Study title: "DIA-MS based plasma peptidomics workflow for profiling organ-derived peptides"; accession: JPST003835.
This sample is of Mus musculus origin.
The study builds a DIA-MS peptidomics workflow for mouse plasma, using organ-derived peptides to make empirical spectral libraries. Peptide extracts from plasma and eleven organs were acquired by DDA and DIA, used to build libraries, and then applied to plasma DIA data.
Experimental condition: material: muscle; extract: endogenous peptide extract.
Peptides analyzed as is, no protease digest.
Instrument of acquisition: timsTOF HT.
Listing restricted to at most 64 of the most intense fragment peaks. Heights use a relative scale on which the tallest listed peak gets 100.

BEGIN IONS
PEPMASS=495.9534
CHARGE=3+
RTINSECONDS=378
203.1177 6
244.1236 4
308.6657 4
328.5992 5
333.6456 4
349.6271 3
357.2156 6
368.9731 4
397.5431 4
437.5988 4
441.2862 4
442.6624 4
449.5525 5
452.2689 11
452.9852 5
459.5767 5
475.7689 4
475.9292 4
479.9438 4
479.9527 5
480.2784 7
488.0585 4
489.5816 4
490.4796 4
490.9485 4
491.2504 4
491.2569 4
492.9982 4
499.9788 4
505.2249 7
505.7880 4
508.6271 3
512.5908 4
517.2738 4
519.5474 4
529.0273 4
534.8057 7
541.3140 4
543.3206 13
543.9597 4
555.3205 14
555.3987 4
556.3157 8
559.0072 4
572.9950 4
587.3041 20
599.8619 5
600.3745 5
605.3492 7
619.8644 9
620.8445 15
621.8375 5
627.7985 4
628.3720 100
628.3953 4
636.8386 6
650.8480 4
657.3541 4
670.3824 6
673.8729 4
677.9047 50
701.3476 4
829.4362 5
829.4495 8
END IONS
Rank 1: MVGLKKKNPDEVK
How sure: 99%
Calculated mass: 1484.8385 Da | Precursor error: -0.1 ppm | Intensity explained: 52% | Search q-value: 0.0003 | Source protein: Parvalbumin alpha (Pvalb, P32848) | Species: Mus musculus | Order taken from the database: P9-D10
Assignments:
587.3041 → y5
701.3476 → y6
829.4362 → y7
543.3206 → y9++
599.8619 → y10++
628.3720 → y11++
677.9047 → y12++
556.3157 → b10++
620.8445 → b11++
670.3824 → b12++
357.2156 → y3-H2O
534.8057 → y9-NH3++
619.8644 → y11-NH3++
203.1177 → a2